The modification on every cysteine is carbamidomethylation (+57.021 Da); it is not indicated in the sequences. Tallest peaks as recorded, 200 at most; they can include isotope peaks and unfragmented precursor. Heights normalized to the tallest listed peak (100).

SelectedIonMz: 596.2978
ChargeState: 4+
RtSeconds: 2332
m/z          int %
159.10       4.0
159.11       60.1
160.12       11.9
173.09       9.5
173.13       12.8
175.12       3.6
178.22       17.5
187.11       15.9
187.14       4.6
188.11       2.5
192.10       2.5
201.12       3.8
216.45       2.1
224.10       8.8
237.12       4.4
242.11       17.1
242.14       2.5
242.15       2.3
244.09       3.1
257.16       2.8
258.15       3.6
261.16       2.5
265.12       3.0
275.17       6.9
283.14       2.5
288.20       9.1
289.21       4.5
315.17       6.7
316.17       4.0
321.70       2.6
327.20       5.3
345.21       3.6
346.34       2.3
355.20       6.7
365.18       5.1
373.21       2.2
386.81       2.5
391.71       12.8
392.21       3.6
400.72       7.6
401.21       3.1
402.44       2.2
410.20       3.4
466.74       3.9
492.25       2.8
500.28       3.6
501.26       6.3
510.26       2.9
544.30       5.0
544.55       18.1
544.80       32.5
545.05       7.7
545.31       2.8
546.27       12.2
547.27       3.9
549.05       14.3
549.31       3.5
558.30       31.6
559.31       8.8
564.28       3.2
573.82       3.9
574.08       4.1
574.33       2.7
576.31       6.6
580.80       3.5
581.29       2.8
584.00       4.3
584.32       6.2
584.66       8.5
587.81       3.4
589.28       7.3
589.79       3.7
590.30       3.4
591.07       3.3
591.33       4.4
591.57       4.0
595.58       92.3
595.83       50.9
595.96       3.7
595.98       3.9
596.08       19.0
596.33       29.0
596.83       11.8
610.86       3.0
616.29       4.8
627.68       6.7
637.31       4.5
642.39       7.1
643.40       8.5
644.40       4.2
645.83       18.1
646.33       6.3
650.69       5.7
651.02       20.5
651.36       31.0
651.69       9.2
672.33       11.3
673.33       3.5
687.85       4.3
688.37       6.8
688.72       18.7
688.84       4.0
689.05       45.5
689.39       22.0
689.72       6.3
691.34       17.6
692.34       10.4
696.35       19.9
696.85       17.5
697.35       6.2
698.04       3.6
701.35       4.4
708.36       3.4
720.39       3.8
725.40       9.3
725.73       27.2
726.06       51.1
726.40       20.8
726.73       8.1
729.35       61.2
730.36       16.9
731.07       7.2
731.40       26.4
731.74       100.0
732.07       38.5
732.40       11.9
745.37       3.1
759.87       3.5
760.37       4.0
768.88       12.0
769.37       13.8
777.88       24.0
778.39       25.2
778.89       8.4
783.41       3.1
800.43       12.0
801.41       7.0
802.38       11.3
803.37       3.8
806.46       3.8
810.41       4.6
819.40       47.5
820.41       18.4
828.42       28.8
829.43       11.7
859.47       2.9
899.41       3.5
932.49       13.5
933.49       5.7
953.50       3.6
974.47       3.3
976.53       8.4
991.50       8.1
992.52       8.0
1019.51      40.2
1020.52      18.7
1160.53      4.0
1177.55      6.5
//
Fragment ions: none made
Candidate: unassigned
Measured neutral mass: 2381.162 Da

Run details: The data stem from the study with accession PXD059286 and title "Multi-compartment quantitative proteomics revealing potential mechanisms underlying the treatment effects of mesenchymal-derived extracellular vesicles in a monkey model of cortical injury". The biological material was derived from Macaca mulatta. Sample conditions: material: depleted plasma; health: cortical injury of primary motor cortex; time: 14 days after injury (before second infusion). Enzyme used for proteolysis: trypsin. Recorded with HCD fragmentation (instrument: Orbitrap Fusion Lumos).